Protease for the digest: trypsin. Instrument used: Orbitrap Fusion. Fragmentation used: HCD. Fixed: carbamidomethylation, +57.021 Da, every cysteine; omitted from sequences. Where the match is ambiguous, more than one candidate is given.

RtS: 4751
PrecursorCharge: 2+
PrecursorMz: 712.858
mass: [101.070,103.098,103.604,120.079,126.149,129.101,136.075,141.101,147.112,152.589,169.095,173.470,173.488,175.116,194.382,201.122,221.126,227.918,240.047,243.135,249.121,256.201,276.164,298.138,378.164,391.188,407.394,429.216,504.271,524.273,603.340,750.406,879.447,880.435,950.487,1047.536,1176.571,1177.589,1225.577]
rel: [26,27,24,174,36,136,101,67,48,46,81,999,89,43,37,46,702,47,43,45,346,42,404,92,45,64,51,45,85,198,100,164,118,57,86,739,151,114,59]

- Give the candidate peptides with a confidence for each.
  TFEPAEFVIDTR
Assignment confidence: high, 99%
Other candidates: -

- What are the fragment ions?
  175.116 = y1+, 276.164 = y2+, 391.188 = y3+, 504.271 = y4+, 603.340 = y5+, 750.406 = y6+, 879.447 = y7+, 950.487 = y8+, 1047.536 = y9+, 524.273 = y9++, 1176.571 = y10+, 249.121 = b2+, 378.164 = b3+, 221.126 = a2+, 141.101 = internal-PA-CO, 169.095 = internal-PA, 298.138 = internal-EPA, 120.079 = imm. F

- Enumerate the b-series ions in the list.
  b2 and b3.

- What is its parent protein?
  Filamin-A-like isoform X2 (ROHU_022969, A0A498MUQ8), residues 1903 to 1914 (other genes whose proteins hold it: 1).

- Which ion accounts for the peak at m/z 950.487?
  Assignment for m/z 950.487: y8+, i.e. the last 8 residues (AEFVIDTR), charge 1+.

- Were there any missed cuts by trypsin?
  None were missed.